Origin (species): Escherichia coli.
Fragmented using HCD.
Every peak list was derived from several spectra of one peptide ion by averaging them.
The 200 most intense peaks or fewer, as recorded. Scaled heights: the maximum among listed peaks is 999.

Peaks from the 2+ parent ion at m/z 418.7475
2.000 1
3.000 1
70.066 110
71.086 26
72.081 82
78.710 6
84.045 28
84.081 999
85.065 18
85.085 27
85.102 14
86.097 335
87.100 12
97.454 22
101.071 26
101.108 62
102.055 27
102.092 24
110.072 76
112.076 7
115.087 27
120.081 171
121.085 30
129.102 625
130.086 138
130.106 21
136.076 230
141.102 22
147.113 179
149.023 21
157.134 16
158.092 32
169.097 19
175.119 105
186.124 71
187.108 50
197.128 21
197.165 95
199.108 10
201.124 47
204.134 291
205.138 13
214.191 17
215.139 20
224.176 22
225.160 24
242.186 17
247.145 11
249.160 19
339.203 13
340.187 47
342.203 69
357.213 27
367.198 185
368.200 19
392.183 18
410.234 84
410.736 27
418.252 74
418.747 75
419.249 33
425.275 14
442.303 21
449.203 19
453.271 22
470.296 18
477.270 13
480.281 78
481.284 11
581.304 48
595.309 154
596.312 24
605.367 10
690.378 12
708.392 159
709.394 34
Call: KLDLYGK (very strong)
Formula: C39H65N9O11
Share of listed intensity explained: 77%
Bond coverage: 6 of 6
Matched peaks:
K-NH3 immonium	84.081
y1-H2O	129.102
L/I immonium	86.097
y2	204.134
Y immonium	136.076
y3	367.198
y1	147.113
y6	708.392
y5	595.309
y1-NH3	130.086
precursor-NH3^2+	410.234
y4	480.281
precursor^2+	418.747
y2-H2O	186.124
internal LDL	342.203
a1	101.108
y2-NH3	187.108
b3-NH3	340.187
y6 isotope	709.394
precursor^2+ isotope	419.249
b3	357.213
precursor-NH3^2+ isotope	410.736
K-NH3 immonium isotope	85.085
y5 isotope	596.312
b2-NH3	225.160
b4-NH3	453.271
b2-H2O	224.176
y1-H2O isotope	130.106
a4	442.303
y3 isotope	368.200
internal DLYG	449.203
b4	470.296
internal DLY	392.183
b2	242.186
a2	214.191
b3-H2O	339.203
y2 isotope	205.138
L/I immonium isotope	87.100
b6	690.378
y4 isotope	481.284